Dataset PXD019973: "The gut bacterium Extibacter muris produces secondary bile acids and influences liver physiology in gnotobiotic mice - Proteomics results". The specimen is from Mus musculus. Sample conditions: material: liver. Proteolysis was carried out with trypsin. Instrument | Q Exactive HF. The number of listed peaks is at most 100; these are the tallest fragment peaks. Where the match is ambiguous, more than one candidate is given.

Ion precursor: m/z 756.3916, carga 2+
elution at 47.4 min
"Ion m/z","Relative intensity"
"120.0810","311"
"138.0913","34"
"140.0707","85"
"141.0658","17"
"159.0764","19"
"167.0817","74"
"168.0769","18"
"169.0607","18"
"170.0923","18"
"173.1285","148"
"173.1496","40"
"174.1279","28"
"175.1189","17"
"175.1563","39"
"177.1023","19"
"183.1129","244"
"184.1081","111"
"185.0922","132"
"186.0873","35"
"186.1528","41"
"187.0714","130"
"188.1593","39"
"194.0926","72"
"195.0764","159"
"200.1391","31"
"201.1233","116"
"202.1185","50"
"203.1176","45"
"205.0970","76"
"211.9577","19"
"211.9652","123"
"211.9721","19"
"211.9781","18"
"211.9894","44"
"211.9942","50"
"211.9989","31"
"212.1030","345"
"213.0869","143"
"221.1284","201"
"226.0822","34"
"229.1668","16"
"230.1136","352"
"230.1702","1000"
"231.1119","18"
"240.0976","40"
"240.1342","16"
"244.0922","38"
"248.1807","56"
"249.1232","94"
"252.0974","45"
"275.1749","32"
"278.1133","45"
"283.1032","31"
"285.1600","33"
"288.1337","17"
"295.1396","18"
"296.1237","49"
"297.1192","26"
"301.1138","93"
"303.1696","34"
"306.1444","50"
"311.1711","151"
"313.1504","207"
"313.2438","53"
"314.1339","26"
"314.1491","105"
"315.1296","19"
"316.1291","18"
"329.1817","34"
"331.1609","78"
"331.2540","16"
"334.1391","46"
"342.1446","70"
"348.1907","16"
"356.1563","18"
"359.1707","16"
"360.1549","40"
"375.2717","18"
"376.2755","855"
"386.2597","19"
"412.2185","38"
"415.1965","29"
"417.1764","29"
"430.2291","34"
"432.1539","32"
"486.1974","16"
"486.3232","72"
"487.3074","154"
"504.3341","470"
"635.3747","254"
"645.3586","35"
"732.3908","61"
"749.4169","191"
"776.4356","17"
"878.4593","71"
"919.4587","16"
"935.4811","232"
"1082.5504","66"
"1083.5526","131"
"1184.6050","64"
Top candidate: VTQTFGENMQK[TMT6plex], very strong, 99%
Mods: a TMT 6/10/11-plex tag on K11
Calculated mass: 1510.7653 Da
Precursor mass error: +2.2 ppm
Source protein: Apolipoprotein A-IV (Apoa4, P06728)
Protein's organism: Mus musculus
Precursor neutral mass: 1510.769 Da
Order taken from the database: V1-T2
Peak annotations: 120.0810 -> immonium F | 173.1285 -> a2 | 183.1129 -> b2-H2O | 201.1233 -> b2 | 230.1702 -> cleaved tag | 283.1032 -> internal GEN-H2O | 288.1337 -> internal TFG-H2O | 301.1138 -> internal GEN | 306.1444 -> internal TFG | 311.1711 -> b3-H2O | 313.1504 -> internal TQT-H2O | 316.1291 -> internal FGE-H2O | 329.1817 -> b3 | 331.1609 -> internal TQT | 334.1391 -> internal FGE | 376.2755 -> y1 | 412.2185 -> b4-H2O | 430.2291 -> b4 | 432.1539 -> internal GENM | 486.3232 -> y2-H2O | 487.3074 -> y2-NH3 | 504.3341 -> y2 | 635.3747 -> y3 | 732.3908 -> y4-NH3 | 749.4169 -> y4 | 878.4593 -> y5 | 935.4811 -> y6 | 1082.5504 -> y7